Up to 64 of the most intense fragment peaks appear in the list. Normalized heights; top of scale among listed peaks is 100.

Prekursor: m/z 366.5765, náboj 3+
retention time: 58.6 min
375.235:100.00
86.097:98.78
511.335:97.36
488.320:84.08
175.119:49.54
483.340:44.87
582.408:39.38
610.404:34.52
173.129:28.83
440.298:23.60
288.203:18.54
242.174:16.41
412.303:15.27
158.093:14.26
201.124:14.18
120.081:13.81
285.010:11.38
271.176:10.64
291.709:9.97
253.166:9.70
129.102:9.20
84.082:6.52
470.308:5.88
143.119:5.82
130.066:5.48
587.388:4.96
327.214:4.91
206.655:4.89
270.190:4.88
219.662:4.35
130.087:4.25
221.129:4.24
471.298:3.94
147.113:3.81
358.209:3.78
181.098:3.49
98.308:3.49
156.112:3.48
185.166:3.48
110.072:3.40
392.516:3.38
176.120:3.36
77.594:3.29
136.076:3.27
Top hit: LRGLAVLSLR (99%)
PTMs: none
Chemical formula: C49H92N16O12
Intensity explained: 84%
Bond coverage: 8 of 9
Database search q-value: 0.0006
Protein: DUF885 domain-containing protein (DPMN_139419, A0A9D4G8J4)
Protein positions: 221-230
Peaks accounted for: 86.097 = imm L/I; 158.093 = y1-NH3; 173.129 = internal-LS-CO; 175.119 = y1; 201.124 = internal-LS; 253.166 = b2-NH3; 270.190 = b2; 271.176 = y2-NH3; 288.203 = y2; 327.214 = b3; 358.209 = y3-NH3; 375.235 = y3; 412.303 = a4; 440.298 = b4; 470.308 = y4-H2O; 483.340 = a5; 488.320 = y4; 511.335 = b5; 582.408 = a6; 587.388 = y5; 610.404 = b6

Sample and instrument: Organism: Dreissena polymorpha. Enzymatic digestion was performed using trypsin. Tandem mass spectra were obtained on Q Exactive HF.